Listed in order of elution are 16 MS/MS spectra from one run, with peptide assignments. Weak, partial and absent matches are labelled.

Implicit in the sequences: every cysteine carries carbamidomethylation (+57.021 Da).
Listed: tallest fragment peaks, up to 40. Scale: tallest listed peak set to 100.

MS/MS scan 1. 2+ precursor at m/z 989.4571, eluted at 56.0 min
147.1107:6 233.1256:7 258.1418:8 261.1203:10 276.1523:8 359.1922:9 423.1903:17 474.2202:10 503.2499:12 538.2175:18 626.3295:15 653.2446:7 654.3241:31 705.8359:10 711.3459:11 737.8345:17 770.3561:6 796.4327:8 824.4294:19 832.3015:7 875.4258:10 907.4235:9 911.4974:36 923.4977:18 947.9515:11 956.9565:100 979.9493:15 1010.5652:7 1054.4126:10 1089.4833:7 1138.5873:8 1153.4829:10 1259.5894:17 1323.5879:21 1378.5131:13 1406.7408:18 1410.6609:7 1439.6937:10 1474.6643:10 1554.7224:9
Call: YPIEHGIVTNWDEM(+15.99)EK as its M+1 isotope
Conf.: tentative, 60%
Not ruled out: YPIEHGIVTNWEDM(+15.99)EK as its M+1 isotope, speculative, 15%; other, speculative, 25%
Measured neutral mass: 1976.900 Da (M+1 peak)
Peak labels, assuming the first:
y1 +K	147.11
y2 +E	276.15
y3 +M(+15.99)	423.19
y12	1474.66
y12(2+)	737.83
y15(2+) +PIE	907.42
b2 +YP	261.12
b4 +IE	503.25
b13	1554.72
y2-H2O	258.14
y3-CH4SO	359.19
y12-CH4SO	1410.66
y12-CH4SO(2+)	705.84
y15-CH4SO(2+)	875.43
a2	233.13
parent-CH4SO(2+)	956.96
parent-H2O(2+)	979.95

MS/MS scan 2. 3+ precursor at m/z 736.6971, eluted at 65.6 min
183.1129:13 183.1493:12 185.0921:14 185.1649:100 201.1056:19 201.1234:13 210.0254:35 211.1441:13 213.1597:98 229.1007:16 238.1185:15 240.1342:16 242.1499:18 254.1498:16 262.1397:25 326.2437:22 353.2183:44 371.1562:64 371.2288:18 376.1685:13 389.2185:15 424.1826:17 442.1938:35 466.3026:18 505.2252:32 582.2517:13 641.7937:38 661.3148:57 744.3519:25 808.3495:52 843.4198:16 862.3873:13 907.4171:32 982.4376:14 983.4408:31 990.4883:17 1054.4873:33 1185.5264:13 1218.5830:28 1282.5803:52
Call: VIISAPSADAPMFVM(+15.99)GVNEDK as its M+1 isotope
Conf.: firm, 99%
Monoisotopic mass: 2206.0650 Da; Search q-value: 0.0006; Protein: Glyceraldehyde-3-phosphate dehydrogenase (PLOB_00039799, A0ABN8N263); Protein positions: 168-188; Measured neutral mass: 2207.069 Da (M+1 peak); Residues the ladder does not order: V1-I2, S4-A5, P6-A10, G16-V17, N18-E19, D20-K21
Peak labels:
y2 +DK	262.14
y4 +NE	505.23
y6 +GV	661.31
y7 +M(+15.99)	808.35
y8 +V	907.42
y9 +F	1054.49
y10 +M	1185.53
y11 +P	1282.58
y11(2+)	641.79
y16(2+)	862.39
b2 +VI	213.16
b3 +I	326.24
y7-CH4SO	744.35
y8-CH4SO	843.42
y9-CH4SO	990.49
y11-CH4SO	1218.58
b5-H2O	466.30
a2	185.16
IS-H2O internal	183.11
PS internal	185.09
PM-CO internal	201.11
IS internal	201.12
PM internal	229.10
PSAD internal	371.16
PMF internal	376.17
PSADA internal	442.19

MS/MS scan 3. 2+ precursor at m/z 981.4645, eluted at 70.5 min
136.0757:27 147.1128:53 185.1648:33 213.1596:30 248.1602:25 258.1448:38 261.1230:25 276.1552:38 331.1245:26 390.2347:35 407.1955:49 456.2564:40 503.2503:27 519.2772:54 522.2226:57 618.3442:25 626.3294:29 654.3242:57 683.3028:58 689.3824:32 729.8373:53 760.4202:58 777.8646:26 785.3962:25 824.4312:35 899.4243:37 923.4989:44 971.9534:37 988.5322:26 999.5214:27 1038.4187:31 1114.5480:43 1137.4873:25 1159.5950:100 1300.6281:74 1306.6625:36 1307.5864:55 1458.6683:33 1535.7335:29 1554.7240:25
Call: YPIEHGIVTNWDEMEK as its M+1 isotope
Conf.: fair, 80%
Not ruled out: other, speculative, 20%
Measured neutral mass: 1960.914 Da (M+1 peak)
Peak labels:
y1 +K	147.11
y2 +E	276.16
y3 +M	407.20
y12	1458.67
y12(2+)	729.84
y15(2+) +PIE	899.42
b2 +YP	261.12
b4 +IE	503.25
b13	1554.72
b13(2+)	777.86
y2-H2O	258.14
parent-H2O(2+)	971.95
immonium Y	136.08

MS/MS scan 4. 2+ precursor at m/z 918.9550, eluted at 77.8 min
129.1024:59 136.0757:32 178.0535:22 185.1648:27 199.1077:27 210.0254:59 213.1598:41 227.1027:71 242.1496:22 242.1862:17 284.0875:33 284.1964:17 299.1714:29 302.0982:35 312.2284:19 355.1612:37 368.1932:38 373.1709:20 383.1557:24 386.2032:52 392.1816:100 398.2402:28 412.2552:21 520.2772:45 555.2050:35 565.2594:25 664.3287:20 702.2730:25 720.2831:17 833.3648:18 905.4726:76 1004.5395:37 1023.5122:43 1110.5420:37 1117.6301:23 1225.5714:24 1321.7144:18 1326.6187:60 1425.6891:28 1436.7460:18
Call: EGDVDGFLVGGASLKPEF
Conf.: good, 90%
Monoisotopic mass: 1835.8941 Da; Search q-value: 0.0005; Protein: Triosephosphate isomerase (PLOB_00039822, A0ABN8P8G2); Protein positions: 222-239; Measured neutral mass: 1835.895 Da; Residues the ladder does not order: E1-D3, G6-F7, G10-L14, P16-F18
Peak labels:
y3 +PEF	392.18
y4 +K	520.28
y9	905.47
y10 +V	1004.54
y11 +L	1117.63
y13 +GF	1321.71
y14 +D	1436.75
b3 +EGD	302.10
b7	720.28
b8 +L	833.36
b3-H2O	284.09
b4-H2O	383.16
b6-H2O	555.21
b7-H2O	702.27

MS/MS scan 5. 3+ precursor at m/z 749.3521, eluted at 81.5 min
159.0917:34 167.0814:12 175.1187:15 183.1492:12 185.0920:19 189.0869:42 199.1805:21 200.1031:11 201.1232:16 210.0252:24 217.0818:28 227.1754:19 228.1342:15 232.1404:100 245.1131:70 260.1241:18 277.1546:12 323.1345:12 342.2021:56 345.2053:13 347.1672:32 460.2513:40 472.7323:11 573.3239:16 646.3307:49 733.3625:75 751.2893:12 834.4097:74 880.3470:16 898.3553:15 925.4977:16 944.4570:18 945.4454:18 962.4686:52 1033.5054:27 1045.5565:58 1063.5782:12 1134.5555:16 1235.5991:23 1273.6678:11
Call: DTN(+0.98)GSQFFITTAQTSWLDGR
Conf.: good, 90%
Not ruled out: DTNGSQ(+0.98)FFITTAQTSWLDGR, speculative, 5%
Monoisotopic mass: 2245.0287 Da; Protein: peptidylprolyl isomerase (PLOB_00037166, A0ABN8S6R6); Protein positions: 129-148; Measured neutral mass: 2245.034 Da; Residues the ladder does not order: D1-T2, N3-F7
Peak labels, assuming the first:
y1 +R	175.12
y2 +G	232.14
y3 +D	347.17
y4 +L	460.25
y5 +W	646.33
y6 +S	733.36
y7 +T	834.41
y8 +Q	962.47
y9 +A	1033.51
y10 +T	1134.56
y11 +T	1235.60
b2 +DT	217.08
b7	751.29
b8 +F	898.36
y8-H2O	944.46
y8-NH3	945.45
y8-H2O(2+)	472.73
b8-H2O	880.35
a2	189.09
AQ internal	200.10
immonium W	159.09

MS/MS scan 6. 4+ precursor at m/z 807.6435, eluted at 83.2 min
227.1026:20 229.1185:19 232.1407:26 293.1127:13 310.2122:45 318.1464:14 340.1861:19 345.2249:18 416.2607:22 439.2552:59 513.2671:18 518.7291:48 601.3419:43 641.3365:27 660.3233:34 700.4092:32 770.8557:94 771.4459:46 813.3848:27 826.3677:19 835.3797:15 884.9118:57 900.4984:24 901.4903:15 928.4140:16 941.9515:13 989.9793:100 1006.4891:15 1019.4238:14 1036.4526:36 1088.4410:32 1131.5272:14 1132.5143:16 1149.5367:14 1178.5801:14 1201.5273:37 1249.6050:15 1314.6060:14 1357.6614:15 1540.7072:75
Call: YATICQQNGLVPIVEPEILCDGDHSLER as its M+1 isotope
Conf.: good, 90%
Monoisotopic mass: 3225.5434 Da; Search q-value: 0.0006; Protein: Fructose-bisphosphate aldolase (PLOB_00017641, A0ABN8NH48); Protein positions: 171-198; Measured neutral mass: 3226.545 Da (M+1 peak); Residues the ladder does not order: Y1-G9, P12-I13, P16-E17, G22-D23, H24-R28
Peak labels:
y5	641.34
y7 +GD	813.38
y8 +D	928.41
y9 +C	1088.44
y10 +L	1201.53
y11 +I	1314.61
y13 +PE	1540.71
y13(2+)	770.86
y14(2+) +E	835.38
y15(2+) +V	884.91
y17(2+) +PI	989.98
y17(3+)	660.32
b9	1036.45
b10 +L	1149.54
y14-H2O(2+)	826.37
b3-H2O	318.15
b9-NH3	1019.42
b10-H2O	1131.53
b10-NH3	1132.51
EP internal	227.10
VE internal	229.12
LVP internal	310.21
PEI internal	340.19
PIVE internal	439.26

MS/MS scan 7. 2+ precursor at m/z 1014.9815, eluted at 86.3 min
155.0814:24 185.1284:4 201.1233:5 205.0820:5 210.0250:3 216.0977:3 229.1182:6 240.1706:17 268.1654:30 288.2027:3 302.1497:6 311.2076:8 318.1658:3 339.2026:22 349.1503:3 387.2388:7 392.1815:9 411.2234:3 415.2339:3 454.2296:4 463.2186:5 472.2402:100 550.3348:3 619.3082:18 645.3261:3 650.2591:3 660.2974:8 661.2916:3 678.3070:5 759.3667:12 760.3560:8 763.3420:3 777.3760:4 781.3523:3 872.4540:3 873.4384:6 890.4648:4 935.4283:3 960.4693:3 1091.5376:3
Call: DLYANTVLSGGSTMFPGIAD
Conf.: firm, 99%
Monoisotopic mass: 2027.9510 Da; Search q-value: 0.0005; Measured neutral mass: 2027.948 Da; Residues the ladder does not order: D1-L2, N5-T6, S9-G11, S12-M14, P16-G17, A19-D20
Peak labels:
y2 +AD	205.08
y3 +I	318.17
y5 +PG	472.24
y6 +F	619.31
b2 +DL	229.12
b3 +Y	392.18
b4 +A	463.22
b6 +NT	678.31
b7 +V	777.38
b8 +L	890.46
b11 +SGG	1091.54
y5-H2O	454.23
b6-H2O	660.30
b7-H2O	759.37
b7-NH3	760.36
b8-H2O	872.45
b8-NH3	873.44
b9-NH3	960.47
a2	201.12
PG internal	155.08
IA internal	185.13
NT internal	216.10
PGI internal	268.17
FPG internal	302.15
PGIA internal	339.20
YAN internal	349.15
FPGI internal	415.23

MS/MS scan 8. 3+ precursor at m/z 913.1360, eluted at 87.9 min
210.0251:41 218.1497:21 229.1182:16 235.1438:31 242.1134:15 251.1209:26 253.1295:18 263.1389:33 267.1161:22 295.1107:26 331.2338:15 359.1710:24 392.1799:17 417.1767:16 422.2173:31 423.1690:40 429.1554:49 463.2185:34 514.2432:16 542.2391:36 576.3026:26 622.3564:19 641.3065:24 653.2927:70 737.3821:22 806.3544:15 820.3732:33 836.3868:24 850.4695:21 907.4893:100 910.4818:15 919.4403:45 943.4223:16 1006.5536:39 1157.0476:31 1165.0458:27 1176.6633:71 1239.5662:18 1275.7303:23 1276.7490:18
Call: YVEAIEDVPCGNIVGLVGIDQYLAK as its M+2 isotope
Conf.: tentative, 50%
Not ruled out: YVEAIEDVPCGN(+0.98)IVGLVGIDQYLAK as its M+1 isotope, tentative, 50%
Protein: Tr-type G domain-containing protein (PLOB_00020036, A0ABN8RKH9); Protein positions: 427-451; Measured neutral mass: 2736.386 Da (M+2 peak)
Peak labels, assuming the first:
y2 +AK	218.15
y3 +L	331.23
y5 +QY	622.36
y6 +D	737.38
y7 +I	850.47
y8 +G	907.49
y9 +V	1006.55
y11 +GL	1176.66
y12 +V	1275.73
b2 +YV	263.14
b3 +E	392.18
b4 +A	463.22
b5 +I	576.30
b7 +ED	820.37
b8 +V	919.44
a2	235.14
VE internal	229.12
PCGN internal	429.16
PCGNI internal	542.24
PCGNIV internal	641.31

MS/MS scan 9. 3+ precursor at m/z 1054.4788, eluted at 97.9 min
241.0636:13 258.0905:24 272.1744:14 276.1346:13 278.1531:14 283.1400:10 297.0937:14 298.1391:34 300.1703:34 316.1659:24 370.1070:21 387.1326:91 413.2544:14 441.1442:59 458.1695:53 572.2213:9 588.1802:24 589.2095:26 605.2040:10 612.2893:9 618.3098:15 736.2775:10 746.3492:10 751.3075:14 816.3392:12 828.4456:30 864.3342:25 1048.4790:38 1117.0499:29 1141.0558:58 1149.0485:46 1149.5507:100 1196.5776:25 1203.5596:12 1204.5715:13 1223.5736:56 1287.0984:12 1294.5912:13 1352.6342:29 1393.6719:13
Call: CPEAMFQPAFLGM(+15.99)EAAGIHETTYNSIMK as its M+1 isotope
Conf.: fair, 65%
Not ruled out: CPEAMFQP(+15.99)AFLGMEAAGIHETTYNSIMK as its M+1 isotope, speculative, 20%; other, speculative, 15%
Measured neutral mass: 3160.415 Da (M+1 peak)
Peak labels, assuming the first:
y2 +MK	278.15
y10	1223.57
y10(2+)	612.29
y12 +GI	1393.67
y21(2+)	1149.05
b2 +CP	258.09
b3 +E	387.13
b4 +A	458.17
b5 +M	589.21
b6 +F	736.28
b7 +Q	864.33
y21-CH4SO(2+)	1117.05
y22-NH3(2+)	1204.57
PEA internal	298.14
PAF internal	316.17
y21(2+) isotope	1149.55

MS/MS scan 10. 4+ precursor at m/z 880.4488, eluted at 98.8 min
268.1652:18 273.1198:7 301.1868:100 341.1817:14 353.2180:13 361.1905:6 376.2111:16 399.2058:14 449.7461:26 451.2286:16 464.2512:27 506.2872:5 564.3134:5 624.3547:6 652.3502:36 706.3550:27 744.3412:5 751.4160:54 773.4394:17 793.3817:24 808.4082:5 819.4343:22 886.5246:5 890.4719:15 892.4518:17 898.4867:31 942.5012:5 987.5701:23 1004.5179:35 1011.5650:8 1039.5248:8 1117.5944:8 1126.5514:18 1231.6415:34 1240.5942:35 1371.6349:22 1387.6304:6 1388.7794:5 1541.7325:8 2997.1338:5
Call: TIPVAMPGVVFLSGGQSEEEASVNLNAINQYPGK as its M+2 isotope
Conf.: tentative, 60%
Not ruled out: other, tentative, 40%
Measured neutral mass: 3517.766 Da (M+2 peak)
Peak labels:
y3 +PGK	301.19
y4 +Y	464.25
y6 +NQ	706.36
y7 +I	819.43
y8 +A	890.47
y9 +N	1004.52
y10 +L	1117.59
y11 +N	1231.64
PVA internal	268.17
GQS internal	273.12
PGVV internal	353.22
PVAM internal	399.21

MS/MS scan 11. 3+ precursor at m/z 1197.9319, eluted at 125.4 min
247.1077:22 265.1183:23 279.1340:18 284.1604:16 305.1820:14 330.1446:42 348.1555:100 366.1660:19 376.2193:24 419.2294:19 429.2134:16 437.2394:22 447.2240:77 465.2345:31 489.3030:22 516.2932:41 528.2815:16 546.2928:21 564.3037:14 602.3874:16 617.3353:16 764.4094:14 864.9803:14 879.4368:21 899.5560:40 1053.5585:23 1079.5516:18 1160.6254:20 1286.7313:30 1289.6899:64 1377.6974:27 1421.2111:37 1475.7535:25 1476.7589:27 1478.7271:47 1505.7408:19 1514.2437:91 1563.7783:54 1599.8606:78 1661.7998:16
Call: YTTVVADSGDFDTISQYKPTDATTNPSLLLAASK as its M+1 isotope
Conf.: good, 90%
Monoisotopic mass: 3589.7676 Da; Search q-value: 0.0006; Protein: Transaldolase (PLOB_00024972, A0ABN8MVQ3); Protein positions: 11-44; Measured neutral mass: 3590.774 Da (M+1 peak); Residues the ladder does not order: Y1-T2, G9-D12, T13-I14, S15-K18, P19-D21, A22-N25, P26-L28, A32-K34
Peak labels:
y3 +ASK	305.18
y4 +A	376.22
y5 +L	489.30
y6 +L	602.39
y9 +PSL	899.56
y13	1286.73
y16 +PTD	1599.86
y20(2+)	1053.56
y22(2+) +TI	1160.63
y26(2+)	1377.70
y27(2+) +S	1421.21
y28(2+) +D	1478.73
y29(2+) +A	1514.24
y30(2+) +V	1563.78
b2 +YT	265.12
b3 +T	366.17
b4 +V	465.23
b5 +V	564.30
y29-NH3(2+)	1505.74
b2-H2O	247.11
b3-H2O	348.16
b4-H2O	447.22
b5-H2O	546.29
b6-H2O	617.34
a4	437.24

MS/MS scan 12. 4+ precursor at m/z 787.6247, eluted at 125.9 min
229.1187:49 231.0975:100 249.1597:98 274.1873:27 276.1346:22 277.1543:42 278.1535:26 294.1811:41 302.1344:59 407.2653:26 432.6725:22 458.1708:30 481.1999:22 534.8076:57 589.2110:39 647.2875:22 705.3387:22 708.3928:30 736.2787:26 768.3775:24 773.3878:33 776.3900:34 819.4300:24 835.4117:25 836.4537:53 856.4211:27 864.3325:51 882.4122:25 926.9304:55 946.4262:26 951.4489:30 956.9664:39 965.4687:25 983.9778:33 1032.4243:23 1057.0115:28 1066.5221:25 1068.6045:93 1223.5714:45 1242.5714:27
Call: CPEAMFQPAFLGMEAAGIHETTYNSIMK as its M+3 isotope
Conf.: good, 90%
Monoisotopic mass: 3143.4225 Da; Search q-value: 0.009; Measured neutral mass: 3146.470 Da (M+3 peak); Residues the ladder does not order: C1-A4, P8-A9, F10-L11, G12-E14, A15-I18, H19-T21, T22-I26, M27-K28
Peak labels:
y2 +MK	278.15
y7	856.42
y10 +HET	1223.57
y14(2+)	768.38
y17(2+) +GME	926.93
y19(2+) +FL	1057.01
b4	458.17
b5 +M	589.21
b6 +F	736.28
b7 +Q	864.33
b9 +PA	1032.42

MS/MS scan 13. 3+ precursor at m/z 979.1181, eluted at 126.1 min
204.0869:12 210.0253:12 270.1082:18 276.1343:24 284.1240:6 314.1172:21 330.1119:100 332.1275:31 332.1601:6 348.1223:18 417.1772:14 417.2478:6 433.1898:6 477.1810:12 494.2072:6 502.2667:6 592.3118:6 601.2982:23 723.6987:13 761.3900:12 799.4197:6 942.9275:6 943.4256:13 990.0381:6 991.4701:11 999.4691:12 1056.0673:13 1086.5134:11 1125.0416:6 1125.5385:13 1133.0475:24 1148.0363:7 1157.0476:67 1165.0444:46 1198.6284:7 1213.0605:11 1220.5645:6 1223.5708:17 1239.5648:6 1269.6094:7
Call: EAM(+15.99)FQPSFLGMESAGIHETTYNSIMK
Conf.: tentative, 40%
Not ruled out: EAMFQPSFLGM(+15.99)ESAGIHETTYNSIMK, speculative, 20%; other, tentative, 40%
Measured neutral mass: 2934.332 Da
Peak labels, assuming the first:
y5	592.31
y9	1086.51
y10 +H	1223.57
y18(2+)	991.47
y21(2+) +PSF	1157.05
b3 +EAM(+15.99)	348.12
y21-H2O(2+)	1148.04
b3-CH4SO	284.12
b3-H2O	330.11
b4-H2O	477.18
PSF internal	332.16
AM(+15.99)FQ internal	494.21
PSFLG internal	502.27

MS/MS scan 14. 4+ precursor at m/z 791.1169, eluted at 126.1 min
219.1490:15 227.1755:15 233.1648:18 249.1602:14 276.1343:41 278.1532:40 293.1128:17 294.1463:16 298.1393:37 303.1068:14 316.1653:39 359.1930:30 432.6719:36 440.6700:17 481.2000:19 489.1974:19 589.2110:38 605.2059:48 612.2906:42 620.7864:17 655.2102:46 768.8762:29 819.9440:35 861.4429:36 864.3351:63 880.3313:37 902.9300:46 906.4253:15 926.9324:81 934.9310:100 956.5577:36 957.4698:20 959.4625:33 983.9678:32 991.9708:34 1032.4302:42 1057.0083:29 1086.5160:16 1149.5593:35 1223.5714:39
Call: CPEAM(+15.99)FQPAFLGMEAAGIHETTYNSIMK as its M+1 isotope
Conf.: fair, 65%
Not ruled out: CPEAMFQPAFLGM(+15.99)EAAGIHETTYNSIMK as its M+1 isotope, speculative, 15%; CP(+15.99)EAMFQPAFLGMEAAGIHETTYNSIMK as its M+1 isotope, speculative, 5%; other, speculative, 15%
Measured neutral mass: 3160.438 Da (M+1 peak)
Peak labels, assuming the first:
y2 +MK	278.15
y8	957.47
y9 +E	1086.52
y10 +H	1223.57
y10(2+)	612.29
y17(2+)	926.93
y19(2+) +FL	1057.01
b5	605.21
b7 +FQ	880.33
PEA internal	298.14
PAF internal	316.17

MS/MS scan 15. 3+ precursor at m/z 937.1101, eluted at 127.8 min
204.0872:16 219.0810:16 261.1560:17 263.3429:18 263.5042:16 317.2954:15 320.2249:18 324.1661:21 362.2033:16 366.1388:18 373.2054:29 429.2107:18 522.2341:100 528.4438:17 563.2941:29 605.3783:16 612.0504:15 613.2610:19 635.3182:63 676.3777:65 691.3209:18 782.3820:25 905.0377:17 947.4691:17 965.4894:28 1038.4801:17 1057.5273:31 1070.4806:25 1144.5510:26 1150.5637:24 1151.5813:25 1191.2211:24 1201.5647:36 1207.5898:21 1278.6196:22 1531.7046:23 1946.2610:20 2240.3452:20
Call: HTGPGILSMANAGANTN(+0.98)GSQFFLCTNK
Conf.: tentative, 50%
Not ruled out: HTGPGILSMANAGANTNGSQFFLCTNK as its M+1 isotope, speculative, 30%; HTGPGILSMANAGAN(+0.98)TNGSQFFLCTNK, speculative, 5%
Protein: Peptidyl-prolyl cis-trans isomerase (PLOB_00030013, A0ABN8NWU6); Protein positions: 131-157; Measured neutral mass: 2808.308 Da
Peak labels, assuming the first:
y2 +NK	261.16
y3 +T	362.20
y4 +C	522.23
y5 +L	635.32
y6 +F	782.38
y8 +QF	1057.53
y9 +S	1144.55
y10 +G	1201.56
b6	563.29
b7 +L	676.38
b10 +SMA	965.49
b12 +NA	1150.56
b13 +G	1207.59
b14 +A	1278.62
b8-H2O(2+)	373.21
b10-H2O	947.47
SM internal	219.08

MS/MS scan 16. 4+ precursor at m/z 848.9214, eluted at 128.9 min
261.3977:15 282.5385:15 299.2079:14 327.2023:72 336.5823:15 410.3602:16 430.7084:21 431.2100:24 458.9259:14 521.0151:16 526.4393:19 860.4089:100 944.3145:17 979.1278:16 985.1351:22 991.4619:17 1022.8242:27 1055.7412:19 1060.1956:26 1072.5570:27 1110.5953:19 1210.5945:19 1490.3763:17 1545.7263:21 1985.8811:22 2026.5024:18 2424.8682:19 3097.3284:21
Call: NVIIWGNHSSTQYPDVNHGTVVLPDGESSIR as its M+1 isotope
Conf.: speculative, 25%
Not ruled out: NVIIWGNHSSTQYPDVN(+0.98)HGTVVLPDGESSIR, speculative, 15%; NVIIWGNHSSTQ(+0.98)YPDVNHGTVVLPDGESSIR, speculative, 5%; NVIIWGN(+0.98)HSSTQYPDVNHGTVVLPDGESSIR, speculative, 5%; other, tentative, 50%
Measured neutral mass: 3391.656 Da (M+1 peak)
Peak labels, assuming the first:
y8	860.41
y8(2+)	430.71
y10 +VL	1072.56
y29(3+)	1060.20
b3 +NVI	327.20
a3	299.21
y8(2+) isotope	431.21

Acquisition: Sample species: Porites lobata. Reciprocal transplant experiment with lobe coral colonies from a polluted nearshore site and a less polluted offshore site, testing whether the populations are locally adapted. Fragments of three colonies per population were back- or cross-transplanted for 30 days (4 origin-by-site treatments) and the coral host proteome was compared. Coral host S9 fraction in 6 M urea, centrifuged to remove zooxanthellae; reduced, alkylated, trypsin-digested; nanoLC C18 (5-35% acetonitrile, 90 min) on Q Exactive, top-20 DDA, triplicate injections, QC every 5th injection. The sample: material: coral fragment; extract: host S9 post-mitochondrial protein fraction, tryptic digest. The digest was prepared with trypsin. MS2 spectra: HCD, acquired on Q Exactive.